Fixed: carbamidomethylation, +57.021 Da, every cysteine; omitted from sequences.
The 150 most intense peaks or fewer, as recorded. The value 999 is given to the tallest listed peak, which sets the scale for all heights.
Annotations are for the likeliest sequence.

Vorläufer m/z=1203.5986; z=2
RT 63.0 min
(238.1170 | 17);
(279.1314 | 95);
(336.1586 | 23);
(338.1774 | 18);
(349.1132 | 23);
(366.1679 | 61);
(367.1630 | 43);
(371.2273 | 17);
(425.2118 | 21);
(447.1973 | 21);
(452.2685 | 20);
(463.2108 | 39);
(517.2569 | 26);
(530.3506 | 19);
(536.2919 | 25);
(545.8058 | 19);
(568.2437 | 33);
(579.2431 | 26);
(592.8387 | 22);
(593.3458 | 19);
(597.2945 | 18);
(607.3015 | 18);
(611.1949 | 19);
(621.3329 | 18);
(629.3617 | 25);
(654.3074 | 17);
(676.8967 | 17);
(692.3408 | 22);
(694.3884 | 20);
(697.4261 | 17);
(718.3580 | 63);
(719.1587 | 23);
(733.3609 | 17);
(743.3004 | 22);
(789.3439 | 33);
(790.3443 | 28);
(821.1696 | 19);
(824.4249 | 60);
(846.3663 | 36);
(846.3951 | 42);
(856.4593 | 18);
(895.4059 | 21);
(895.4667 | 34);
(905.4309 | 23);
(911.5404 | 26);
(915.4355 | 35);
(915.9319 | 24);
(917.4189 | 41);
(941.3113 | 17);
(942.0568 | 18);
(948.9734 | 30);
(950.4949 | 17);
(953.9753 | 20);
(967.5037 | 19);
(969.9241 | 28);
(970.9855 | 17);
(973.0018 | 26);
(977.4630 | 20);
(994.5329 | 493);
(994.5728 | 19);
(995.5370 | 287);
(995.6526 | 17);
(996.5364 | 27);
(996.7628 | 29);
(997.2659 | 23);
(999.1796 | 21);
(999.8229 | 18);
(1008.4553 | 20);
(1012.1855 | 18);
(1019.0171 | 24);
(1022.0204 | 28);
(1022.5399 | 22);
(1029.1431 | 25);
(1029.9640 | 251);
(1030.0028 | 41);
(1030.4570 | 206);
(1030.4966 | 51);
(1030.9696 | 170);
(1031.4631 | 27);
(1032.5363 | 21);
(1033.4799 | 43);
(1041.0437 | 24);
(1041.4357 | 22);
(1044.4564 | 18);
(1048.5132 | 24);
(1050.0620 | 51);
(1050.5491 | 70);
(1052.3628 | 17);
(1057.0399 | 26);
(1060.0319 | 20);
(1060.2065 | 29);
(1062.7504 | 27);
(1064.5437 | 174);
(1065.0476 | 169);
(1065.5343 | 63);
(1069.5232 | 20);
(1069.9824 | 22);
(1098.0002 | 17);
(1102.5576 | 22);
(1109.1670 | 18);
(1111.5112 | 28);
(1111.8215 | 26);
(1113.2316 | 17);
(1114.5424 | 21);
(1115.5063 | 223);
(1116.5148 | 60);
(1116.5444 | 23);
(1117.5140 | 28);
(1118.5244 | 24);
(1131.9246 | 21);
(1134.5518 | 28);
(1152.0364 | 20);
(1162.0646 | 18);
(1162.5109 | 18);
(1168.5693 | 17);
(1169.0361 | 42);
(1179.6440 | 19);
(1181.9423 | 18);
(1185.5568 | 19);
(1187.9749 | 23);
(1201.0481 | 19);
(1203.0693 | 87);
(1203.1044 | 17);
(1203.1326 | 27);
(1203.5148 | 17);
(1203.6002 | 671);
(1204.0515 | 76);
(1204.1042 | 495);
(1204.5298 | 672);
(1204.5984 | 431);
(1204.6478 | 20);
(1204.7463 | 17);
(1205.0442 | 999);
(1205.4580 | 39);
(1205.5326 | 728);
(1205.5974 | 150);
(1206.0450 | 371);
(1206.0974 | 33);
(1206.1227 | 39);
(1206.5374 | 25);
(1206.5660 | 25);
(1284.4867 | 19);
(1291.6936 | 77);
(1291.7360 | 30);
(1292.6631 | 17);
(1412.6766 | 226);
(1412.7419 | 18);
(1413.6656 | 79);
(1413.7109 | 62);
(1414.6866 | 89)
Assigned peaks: parent++ at 1203.6002 | parent++ isotope at 1204.1042 | b11 at 994.5329 | parent++ 2nd isotope at 1204.5984 | b11 isotope at 995.5370 | y13 at 1412.6766 | y10 at 1115.5063 | b22++ at 1064.5437 | b22++ isotope at 1065.0476 | y2 at 279.1314 | b14 at 1291.6936 | y3 at 366.1679 | b9 at 824.4249 | y10 isotope at 1116.5148 | y8 at 917.4189 | y7 at 846.3663 | b10 at 895.4667 | y6 at 789.3439 | y10 2nd isotope at 1117.5140 | y6 isotope at 790.3443 | b11 2nd isotope at 996.5364 | y10 3rd isotope at 1118.5244 | b4 at 425.2118 | b3 at 338.1774 | b6 at 597.2945 | b7 at 654.3074
Best match: SHLSTAGGLAVPSLPTAGPYYSPY
Match probability: 0.99
Modified residues: none; Chemical formula: C111H164N26O34; Precursor mass error: -3.2 ppm; Protein's organism: Homo sapiens; Peptide ends: one end was not made by the enzyme; Order taken from the database: S1-L3, T5-A6, G8-L9, P12-L14, P15-T16, P19-Y21, P23-Y24

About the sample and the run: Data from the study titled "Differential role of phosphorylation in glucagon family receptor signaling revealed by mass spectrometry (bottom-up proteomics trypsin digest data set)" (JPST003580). This sample is of Homo sapiens origin. The study asks which C-terminal tail residues of glucagon-family class B1 GPCRs (GCGR, GIPR, GLP-1R) become phosphorylated after agonist stimulation. In this bottom-up dataset, HEK293-derived cells transiently expressing FLAG-tagged GCGR or GIPR were stimulated for 10 min with 1 µM native peptide agonist or DMSO vehicle. In a further GCGR experiment, cells were treated with a biotinylated agonist or antagonist and the receptor was enriched on streptavidin. Receptors were immunoprecipitated or enriched and digested with trypsin for phosphopeptide quantification. The sample: strain: FreeStyle 293-F; material: cells; treatment: biotinylated GCGR antagonist; dose: 1 µM; time: 10 min. Enzyme: trypsin.